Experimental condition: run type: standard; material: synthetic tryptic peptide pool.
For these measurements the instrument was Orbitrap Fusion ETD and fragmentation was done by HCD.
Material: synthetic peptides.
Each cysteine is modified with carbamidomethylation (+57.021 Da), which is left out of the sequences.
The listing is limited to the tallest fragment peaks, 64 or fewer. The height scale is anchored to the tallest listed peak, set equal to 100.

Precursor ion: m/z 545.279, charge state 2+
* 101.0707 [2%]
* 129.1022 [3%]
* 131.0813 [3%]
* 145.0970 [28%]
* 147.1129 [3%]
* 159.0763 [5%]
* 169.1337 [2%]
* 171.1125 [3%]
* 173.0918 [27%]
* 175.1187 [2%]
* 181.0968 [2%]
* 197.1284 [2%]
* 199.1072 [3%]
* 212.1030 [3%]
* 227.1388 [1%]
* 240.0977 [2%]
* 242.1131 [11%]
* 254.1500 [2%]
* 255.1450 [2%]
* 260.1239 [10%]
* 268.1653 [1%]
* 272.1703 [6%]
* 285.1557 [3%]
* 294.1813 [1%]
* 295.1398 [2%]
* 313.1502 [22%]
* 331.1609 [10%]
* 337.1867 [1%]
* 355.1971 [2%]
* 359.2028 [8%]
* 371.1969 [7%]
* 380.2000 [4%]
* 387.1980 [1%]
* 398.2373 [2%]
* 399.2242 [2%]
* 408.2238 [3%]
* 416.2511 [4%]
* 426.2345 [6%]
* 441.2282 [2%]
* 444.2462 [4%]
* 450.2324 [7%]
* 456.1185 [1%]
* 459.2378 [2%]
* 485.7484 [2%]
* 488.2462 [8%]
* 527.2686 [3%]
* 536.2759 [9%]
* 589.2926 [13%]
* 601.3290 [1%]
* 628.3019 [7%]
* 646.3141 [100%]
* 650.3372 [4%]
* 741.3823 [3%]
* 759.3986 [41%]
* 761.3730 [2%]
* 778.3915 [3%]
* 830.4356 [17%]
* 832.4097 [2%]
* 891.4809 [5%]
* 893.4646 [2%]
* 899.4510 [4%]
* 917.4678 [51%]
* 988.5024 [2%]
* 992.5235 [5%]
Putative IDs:
  TASALGTESPR	0.99
Modified residues: none
Chemical formula: C44H76N14O18
Monoisotopic mass: 1088.5462 Da
Matched intensity: 86%
Cleavages seen: 10 of 10
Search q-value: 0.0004
Measured neutral mass: 1088.543 Da
Assigned peaks: 131.08 is int. AS-CO, 145.10 is a2, 159.08 is int. AS, 171.11 is int. LG, 173.09 is b2, 175.12 is y1, 242.11 is b3-H2O, 255.15 is y2-NH3, 260.12 is b3, 272.17 is y2, 313.15 is b4-H2O, 331.16 is b4, 359.20 is y3, 371.20 is y7-H2O^2, 380.20 is y7^2, 416.25 is a5, 426.23 is b5-H2O, 444.25 is b5, 450.23 is y9-H2O^2, 459.24 is y9^2, 485.75 is y10-H2O^2, 488.25 is y4, 536.28 is p-H2O^2, 589.29 is y5, 628.30 is y6-H2O, 646.31 is y6, 741.38 is y7-H2O, 759.40 is y7, 830.44 is y8, 899.45 is y9-H2O, 917.47 is y9, 988.50 is y10